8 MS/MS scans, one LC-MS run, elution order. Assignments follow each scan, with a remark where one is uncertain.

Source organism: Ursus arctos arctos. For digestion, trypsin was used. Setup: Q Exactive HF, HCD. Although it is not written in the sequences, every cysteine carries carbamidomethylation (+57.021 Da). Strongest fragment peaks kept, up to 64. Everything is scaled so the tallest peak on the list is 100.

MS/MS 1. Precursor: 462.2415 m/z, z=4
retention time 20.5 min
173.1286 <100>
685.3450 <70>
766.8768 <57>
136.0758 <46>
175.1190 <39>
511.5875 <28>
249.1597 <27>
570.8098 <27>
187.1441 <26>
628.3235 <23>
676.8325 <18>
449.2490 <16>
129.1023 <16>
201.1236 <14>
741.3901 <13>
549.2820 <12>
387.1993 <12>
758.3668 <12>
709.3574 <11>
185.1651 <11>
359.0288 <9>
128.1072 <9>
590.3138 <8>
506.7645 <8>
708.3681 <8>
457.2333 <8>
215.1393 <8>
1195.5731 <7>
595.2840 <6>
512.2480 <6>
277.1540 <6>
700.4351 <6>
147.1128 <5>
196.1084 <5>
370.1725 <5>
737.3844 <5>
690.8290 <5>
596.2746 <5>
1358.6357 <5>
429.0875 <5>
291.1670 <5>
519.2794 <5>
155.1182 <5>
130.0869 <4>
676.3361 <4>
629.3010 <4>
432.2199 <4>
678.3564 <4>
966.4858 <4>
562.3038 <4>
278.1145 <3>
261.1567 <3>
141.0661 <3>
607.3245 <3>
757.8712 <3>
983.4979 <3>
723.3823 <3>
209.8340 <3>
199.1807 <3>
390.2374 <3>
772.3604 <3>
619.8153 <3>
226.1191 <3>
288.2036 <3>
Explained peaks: 136.08: Y immonium, 175.12: y1, 187.14: a2, 449.25: y8++, 741.39: y7, 387.20: y3, 215.14: b2, 370.17: y3-NH3, 723.38: y7-H2O, 390.24: internal-IIY
Best candidate: TIIYNNNNRPSGIPDR isolated at M+2, medium, 75%; or TIIYNNNN[Deamidated]RPSGIPDR isolated at M+1, very low, 5%

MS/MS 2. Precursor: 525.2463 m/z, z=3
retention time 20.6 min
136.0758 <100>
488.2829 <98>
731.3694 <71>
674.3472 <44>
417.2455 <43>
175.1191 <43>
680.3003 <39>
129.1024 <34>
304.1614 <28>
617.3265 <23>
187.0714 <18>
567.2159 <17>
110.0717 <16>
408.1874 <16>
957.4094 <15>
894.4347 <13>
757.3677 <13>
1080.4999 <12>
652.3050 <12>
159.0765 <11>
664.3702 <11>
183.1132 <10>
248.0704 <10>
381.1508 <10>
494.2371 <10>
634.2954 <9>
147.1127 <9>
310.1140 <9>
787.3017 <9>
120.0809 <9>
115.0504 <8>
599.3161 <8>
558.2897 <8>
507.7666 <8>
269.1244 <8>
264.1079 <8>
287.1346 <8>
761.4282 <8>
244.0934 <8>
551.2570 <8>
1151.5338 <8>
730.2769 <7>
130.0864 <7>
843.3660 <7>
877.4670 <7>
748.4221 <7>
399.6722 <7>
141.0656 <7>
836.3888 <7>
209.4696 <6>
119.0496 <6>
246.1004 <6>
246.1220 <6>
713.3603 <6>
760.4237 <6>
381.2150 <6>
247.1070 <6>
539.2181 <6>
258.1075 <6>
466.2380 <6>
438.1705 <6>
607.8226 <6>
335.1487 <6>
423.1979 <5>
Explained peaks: 136.08: Y immonium, 488.28: y4, 731.37: y7, 674.35: y6, 417.25: y3, 175.12: y1, 680.30: b7, 304.16: y2, 617.33: y5, 187.07: internal-GE, 110.07: H immonium, 957.41: b10, 894.43: y8, 1080.50: y10, 652.31: a7, 159.08: internal-GE-CO, 494.24: b5, 115.05: internal-GG, 599.32: y5-H2O, 287.13: y2-NH3, 244.09: internal-GGE, 551.26: b6, 1151.53: y11, 843.37: b8, 713.36: y7-H2O, 258.11: internal-AGE, 466.24: a5, 423.20: b4
Best candidate: [Formyl]-IGSHAGEYGGEALER, low, 60%; or IGS[Formyl]HAGEYGGEALER, very low, 25%

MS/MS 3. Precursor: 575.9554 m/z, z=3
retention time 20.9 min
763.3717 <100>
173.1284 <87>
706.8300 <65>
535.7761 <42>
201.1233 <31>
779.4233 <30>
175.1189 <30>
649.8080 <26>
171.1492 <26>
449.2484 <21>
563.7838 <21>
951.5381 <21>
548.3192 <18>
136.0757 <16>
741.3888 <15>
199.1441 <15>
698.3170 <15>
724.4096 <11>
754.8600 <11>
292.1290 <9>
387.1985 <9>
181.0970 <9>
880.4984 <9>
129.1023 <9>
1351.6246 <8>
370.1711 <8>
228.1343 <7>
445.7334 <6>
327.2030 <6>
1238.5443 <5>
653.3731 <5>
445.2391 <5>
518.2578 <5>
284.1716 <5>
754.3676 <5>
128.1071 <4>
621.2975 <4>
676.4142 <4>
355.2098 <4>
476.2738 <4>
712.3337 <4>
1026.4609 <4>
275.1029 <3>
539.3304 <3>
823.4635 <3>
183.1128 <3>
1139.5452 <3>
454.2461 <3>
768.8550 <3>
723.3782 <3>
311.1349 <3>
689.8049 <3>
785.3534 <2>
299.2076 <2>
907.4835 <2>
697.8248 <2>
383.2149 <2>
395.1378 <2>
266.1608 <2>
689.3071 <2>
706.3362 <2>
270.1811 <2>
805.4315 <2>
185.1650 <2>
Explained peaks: 763.37: y14++, 173.13: a2, 706.83: y13++, 201.12: b2, 175.12: y1, 649.81: y12++, 449.25: y8++, 563.78: y10++, 741.39: y7, 698.32: y13-NH3++, 754.86: y14-NH3++, 387.20: y3, 370.17: y3-NH3, 228.13: internal-IN, 327.20: internal-VIN, 754.37: y14-H2O++, 621.30: y11++, 183.11: b2-H2O, 723.38: y7-H2O, 697.82: y13-H2O++
Best candidate: TVINGDNDRPSGIPDR, medium, 75%

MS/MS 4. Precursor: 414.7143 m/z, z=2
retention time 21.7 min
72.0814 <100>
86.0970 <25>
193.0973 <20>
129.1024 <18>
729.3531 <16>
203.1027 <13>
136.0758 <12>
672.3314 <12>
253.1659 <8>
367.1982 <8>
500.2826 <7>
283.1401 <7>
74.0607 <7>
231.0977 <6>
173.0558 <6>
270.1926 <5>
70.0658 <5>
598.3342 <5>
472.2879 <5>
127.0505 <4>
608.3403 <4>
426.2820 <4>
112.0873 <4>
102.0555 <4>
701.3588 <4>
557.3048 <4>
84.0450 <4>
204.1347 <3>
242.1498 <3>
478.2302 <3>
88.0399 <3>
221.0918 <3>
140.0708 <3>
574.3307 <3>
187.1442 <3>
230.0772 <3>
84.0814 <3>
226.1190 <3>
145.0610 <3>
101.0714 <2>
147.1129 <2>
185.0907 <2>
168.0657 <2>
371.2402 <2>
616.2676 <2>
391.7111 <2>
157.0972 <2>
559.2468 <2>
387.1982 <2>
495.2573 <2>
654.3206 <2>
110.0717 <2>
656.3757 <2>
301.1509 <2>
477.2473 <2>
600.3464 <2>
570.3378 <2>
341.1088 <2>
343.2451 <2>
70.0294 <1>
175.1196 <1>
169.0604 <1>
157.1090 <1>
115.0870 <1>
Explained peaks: 86.10: L/I immonium, 193.10: a2, 129.10: y1-H2O, 136.08: Y immonium, 367.20: y3, 608.34: y5, 84.05: Q-NH3 immonium, 204.13: y2, 478.23: y4-NH3, 221.09: b2, 84.08: K-NH3 immonium, 101.07: Q immonium, 147.11: y1, 495.26: y4, 477.25: y4-H2O
Best candidate: GYLQYGK, fairly high, 85%
PTMs: none
Precursor error: -4.5 ppm
Residues whose order the peaks leave open: G1-Y2

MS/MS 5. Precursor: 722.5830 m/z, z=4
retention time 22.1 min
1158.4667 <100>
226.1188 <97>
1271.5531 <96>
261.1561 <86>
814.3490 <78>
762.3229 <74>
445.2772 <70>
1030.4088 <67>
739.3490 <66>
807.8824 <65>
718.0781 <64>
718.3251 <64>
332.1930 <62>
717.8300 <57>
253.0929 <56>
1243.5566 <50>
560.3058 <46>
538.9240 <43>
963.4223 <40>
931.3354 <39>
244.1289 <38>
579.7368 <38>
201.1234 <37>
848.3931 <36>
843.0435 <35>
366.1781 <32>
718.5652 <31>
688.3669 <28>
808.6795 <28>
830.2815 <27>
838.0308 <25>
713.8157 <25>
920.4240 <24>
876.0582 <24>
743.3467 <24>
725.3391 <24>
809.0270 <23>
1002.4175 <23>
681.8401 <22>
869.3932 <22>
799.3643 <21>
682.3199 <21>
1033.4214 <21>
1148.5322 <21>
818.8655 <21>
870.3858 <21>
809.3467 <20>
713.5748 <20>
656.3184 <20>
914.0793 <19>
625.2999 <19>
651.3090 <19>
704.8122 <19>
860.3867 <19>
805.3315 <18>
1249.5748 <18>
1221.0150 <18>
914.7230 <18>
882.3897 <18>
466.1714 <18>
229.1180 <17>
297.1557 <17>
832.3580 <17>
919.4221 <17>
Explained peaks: -
Best candidate: none found

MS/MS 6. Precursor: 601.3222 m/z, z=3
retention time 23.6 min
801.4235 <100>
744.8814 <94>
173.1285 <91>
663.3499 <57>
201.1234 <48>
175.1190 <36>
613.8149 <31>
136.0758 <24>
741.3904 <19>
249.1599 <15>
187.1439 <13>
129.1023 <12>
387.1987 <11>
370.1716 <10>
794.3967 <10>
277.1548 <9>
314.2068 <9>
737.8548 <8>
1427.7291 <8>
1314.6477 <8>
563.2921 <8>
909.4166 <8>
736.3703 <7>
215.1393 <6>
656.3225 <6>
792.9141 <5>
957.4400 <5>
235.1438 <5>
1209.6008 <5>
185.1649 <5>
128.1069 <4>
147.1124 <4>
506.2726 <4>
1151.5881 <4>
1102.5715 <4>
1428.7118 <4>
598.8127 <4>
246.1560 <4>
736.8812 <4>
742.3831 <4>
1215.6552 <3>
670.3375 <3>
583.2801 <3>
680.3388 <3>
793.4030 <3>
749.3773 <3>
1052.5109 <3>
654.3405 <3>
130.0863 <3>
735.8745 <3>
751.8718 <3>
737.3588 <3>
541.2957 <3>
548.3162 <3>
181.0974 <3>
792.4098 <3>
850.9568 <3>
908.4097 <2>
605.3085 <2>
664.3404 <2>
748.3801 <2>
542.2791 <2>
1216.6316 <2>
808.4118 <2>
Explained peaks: 801.42: y14++, 744.88: y13++, 173.13: a2, 663.35: y12++, 201.12: b2, 175.12: y1, 136.08: Y immonium, 249.16: internal-IY-CO, 387.20: y3, 370.17: y3-NH3, 277.15: internal-IY, 314.21: b3, 736.37: y13-NH3++, 792.91: y14-NH3++, 654.34: y12-H2O++, 735.87: y13-H2O++, 850.96: y15++
Best candidate: TVIYGNS[Formyl]KRPTGIPDR, very low, 25%; or TVIYGNSKRPT[Formyl]GIPDR, very low, 15%

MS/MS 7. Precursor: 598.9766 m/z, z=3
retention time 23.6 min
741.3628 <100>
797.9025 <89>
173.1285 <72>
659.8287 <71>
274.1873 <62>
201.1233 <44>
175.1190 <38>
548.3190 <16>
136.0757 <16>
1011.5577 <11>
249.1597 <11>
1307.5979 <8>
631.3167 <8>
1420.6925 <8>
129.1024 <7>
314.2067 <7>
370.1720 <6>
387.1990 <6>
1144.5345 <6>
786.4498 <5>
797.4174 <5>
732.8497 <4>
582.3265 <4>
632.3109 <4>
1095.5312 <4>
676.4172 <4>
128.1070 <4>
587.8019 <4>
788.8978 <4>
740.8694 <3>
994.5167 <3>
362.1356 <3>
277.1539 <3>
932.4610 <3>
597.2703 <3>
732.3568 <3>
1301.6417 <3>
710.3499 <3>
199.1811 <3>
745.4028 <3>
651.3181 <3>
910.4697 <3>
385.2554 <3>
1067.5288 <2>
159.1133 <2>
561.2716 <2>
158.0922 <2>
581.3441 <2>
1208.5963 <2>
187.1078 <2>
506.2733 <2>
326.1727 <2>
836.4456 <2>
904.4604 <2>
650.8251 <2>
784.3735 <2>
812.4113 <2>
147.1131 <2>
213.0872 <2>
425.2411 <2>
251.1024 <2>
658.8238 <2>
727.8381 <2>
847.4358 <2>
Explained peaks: 741.36: y13++, 797.90: y14++, 173.13: a2, 659.83: y12++, 201.12: b2, 175.12: y1, 136.08: Y immonium, 249.16: internal-IY-CO, 631.32: y11++, 314.21: b3, 370.17: y3-NH3, 387.20: y3, 732.85: y13-NH3++, 788.90: y14-H2O++, 277.15: internal-IY, 732.36: y13-H2O++, 651.32: y12-NH3++, 158.09: y1-NH3, 506.27: y9++, 326.17: internal-IPD, 650.83: y12-H2O++, 213.09: internal-PD, 251.10: internal-YS, 847.44: y15++
Best candidate: TVIYGYSNRPSGIPDR, medium, 75%

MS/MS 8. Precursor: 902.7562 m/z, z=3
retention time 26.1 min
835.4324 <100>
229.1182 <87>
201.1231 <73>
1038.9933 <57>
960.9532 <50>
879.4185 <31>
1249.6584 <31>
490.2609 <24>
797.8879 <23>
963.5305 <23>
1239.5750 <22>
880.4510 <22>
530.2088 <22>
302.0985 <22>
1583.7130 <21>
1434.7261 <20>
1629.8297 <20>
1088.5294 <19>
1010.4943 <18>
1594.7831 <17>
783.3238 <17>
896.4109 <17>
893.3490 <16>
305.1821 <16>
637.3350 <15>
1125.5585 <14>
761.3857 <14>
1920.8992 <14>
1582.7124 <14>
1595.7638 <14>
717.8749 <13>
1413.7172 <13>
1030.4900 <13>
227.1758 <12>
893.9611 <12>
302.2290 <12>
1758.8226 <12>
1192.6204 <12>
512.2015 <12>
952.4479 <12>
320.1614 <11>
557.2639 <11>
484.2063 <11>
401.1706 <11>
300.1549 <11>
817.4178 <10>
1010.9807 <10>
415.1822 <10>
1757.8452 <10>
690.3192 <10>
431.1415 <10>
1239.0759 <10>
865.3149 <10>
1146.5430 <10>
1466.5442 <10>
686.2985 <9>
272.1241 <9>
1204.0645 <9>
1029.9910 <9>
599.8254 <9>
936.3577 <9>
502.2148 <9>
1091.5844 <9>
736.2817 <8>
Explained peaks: 229.12: b2, 201.12: a2, 1239.58: y23++, 530.21: b5, 302.10: internal-ADD, 1595.76: y15, 1030.49: y19-H2O++, 1758.82: y16, 512.20: b5-H2O, 952.45: y17-H2O++, 320.16: internal-GVY, 300.15: b3, 1010.98: y18++, 415.18: b4, 431.14: internal-EADD, 1146.54: y21++, 686.30: b7, 272.12: internal-DVG, 502.21: a5
Best candidate: VEADDVGVYYCGQN[Ammonia-loss]LQSPPTVGQAR, very low, 15%; or VEADDVGVYYCGQ[Ammonia-loss]NLQSPPTVGQAR, very low, 5%; or VEADDVGVYYCGQNLQ[Ammonia-loss]SPPTVGQAR, very low, 5%; or VEADDVGVYYCGQNLQSPPTVGQ[Ammonia-loss]AR, very low, 5%